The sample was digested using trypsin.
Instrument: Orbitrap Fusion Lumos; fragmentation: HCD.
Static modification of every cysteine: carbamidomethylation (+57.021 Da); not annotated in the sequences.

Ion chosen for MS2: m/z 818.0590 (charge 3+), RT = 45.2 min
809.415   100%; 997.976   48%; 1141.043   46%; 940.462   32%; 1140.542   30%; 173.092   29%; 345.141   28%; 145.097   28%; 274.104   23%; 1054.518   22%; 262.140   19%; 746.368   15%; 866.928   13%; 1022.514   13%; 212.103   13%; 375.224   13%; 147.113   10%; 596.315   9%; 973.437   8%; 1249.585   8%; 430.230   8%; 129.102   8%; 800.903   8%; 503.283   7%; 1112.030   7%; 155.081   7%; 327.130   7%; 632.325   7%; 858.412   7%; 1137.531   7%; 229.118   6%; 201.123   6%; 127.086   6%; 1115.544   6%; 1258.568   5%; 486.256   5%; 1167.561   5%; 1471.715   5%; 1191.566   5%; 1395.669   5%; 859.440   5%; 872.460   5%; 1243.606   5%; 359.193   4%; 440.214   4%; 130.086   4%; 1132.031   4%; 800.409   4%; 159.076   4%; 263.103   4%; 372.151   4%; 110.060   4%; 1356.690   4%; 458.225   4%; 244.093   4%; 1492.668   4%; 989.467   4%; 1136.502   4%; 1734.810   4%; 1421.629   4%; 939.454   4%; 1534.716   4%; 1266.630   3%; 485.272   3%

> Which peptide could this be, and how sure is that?
ATGDIDFDPNRLDYINEQLDK, 99%

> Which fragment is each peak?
{"129.102": "y(1)-H2O", "130.086": "y(1)-NH3", "145.097": "a(2)", "147.113": "y(1)", "155.081": "b(2)-H2O", "159.076": "int(TG)", "173.092": "b(2)", "201.123": "int(DI-CO)", "212.103": "b(3)-H2O", "229.118": "int(DI)", "244.093": "int(NE)", "262.140": "y(2)", "263.103": "int(DF)", "274.104": "int(TGD)", "327.130": "b(4)-H2O", "345.141": "b(4)", "372.151": "int(NEQ)", "375.224": "y(3)", "430.230": "y(7)(2+)", "440.214": "b(5)-H2O", "458.225": "b(5)", "485.272": "y(4)-H2O", "486.256": "y(4)-NH3", "503.283": "y(4)", "596.315": "int(PNRLD)", "632.325": "y(5)", "746.368": "y(6)", "800.409": "y(13)-H2O(2+)", "800.903": "y(13)-NH3(2+)", "809.415": "y(13)(2+)", "858.412": "y(14)-NH3(2+)", "866.928": "y(14)(2+)", "940.462": "y(15)(2+)", "989.467": "y(16)-NH3(2+)", "997.976": "y(16)(2+)", "1022.514": "y(8)", "1054.518": "y(17)(2+)", "1112.030": "y(18)(2+)", "1132.031": "y(19)-NH3(2+)", "1137.531": "y(9)", "1140.542": "y(19)(2+)", "1141.043": "y(19)(2+)+i"}

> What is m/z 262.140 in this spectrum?
m/z 262.140 is y(2): the last 2 residues (DK), charge 1+.